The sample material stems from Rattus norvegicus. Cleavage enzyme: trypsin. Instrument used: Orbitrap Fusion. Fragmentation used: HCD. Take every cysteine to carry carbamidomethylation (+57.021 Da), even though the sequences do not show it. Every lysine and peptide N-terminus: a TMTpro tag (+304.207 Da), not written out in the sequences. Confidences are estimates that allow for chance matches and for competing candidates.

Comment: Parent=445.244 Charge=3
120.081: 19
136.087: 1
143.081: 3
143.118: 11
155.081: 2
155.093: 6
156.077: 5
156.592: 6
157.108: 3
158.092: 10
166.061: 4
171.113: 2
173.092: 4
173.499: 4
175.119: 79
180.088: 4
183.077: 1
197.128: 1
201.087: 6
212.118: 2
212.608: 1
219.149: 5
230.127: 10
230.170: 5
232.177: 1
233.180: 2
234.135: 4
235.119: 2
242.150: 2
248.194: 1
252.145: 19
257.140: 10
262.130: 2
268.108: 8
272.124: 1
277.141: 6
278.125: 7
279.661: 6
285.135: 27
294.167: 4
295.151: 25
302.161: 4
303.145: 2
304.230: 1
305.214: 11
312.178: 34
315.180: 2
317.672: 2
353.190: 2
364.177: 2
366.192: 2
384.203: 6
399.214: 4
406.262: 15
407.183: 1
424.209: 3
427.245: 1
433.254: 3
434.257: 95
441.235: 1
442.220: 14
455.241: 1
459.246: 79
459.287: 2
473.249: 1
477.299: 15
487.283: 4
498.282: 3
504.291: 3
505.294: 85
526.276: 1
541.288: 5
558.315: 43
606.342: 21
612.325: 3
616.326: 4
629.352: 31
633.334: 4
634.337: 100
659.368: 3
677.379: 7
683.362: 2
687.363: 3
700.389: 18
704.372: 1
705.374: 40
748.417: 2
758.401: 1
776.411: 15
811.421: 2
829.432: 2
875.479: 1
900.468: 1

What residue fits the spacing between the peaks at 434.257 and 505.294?
Gap: 71.037 | Match: alanine (A) | Residue mass: 71.037

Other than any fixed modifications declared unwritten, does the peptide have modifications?
Nope.

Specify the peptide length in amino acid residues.
Residues: 9.

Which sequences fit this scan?
  EAEAAVFHR (0.99)

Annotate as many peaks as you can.
imm(F) = 120.081; internal AA = 143.081; internal AV-CO = 143.118; y2(2+) = 156.592; y1-H2O = 157.108; y1-NH3 = 158.092; internal AV = 171.113; internal AE-CO = 173.092; y1 = 175.119; internal AE-H2O = 183.077; internal AE = 201.087; y3(2+) = 230.127; y6(3+) = 234.135; internal AAV = 242.150; internal FH-CO = 257.140; internal AEA = 272.124; y4(2+) = 279.661; internal FH = 285.135; y2-H2O = 294.167; y2-NH3 = 295.151; tag ion = 305.214; y2 = 312.178; y5(2+) = 315.180; internal VFH = 384.203; a1 = 406.262; b1 = 434.257; y3-H2O = 441.235; y3-NH3 = 442.220; internal AVFH = 455.241; y3 = 459.246; a2 = 477.299; b2-H2O = 487.283; b2 = 505.294; y4-NH3 = 541.288; y4 = 558.315; a3 = 606.342; y5-NH3 = 612.325; b3-H2O = 616.326; y5 = 629.352; b3 = 634.337; a4 = 677.379; y6-NH3 = 683.362; b4-H2O = 687.363; y6 = 700.389; b4 = 705.374; a5 = 748.417; b5-H2O = 758.401; b5 = 776.411; y7-H2O = 811.421; y7 = 829.432; b6 = 875.479; y8 = 900.468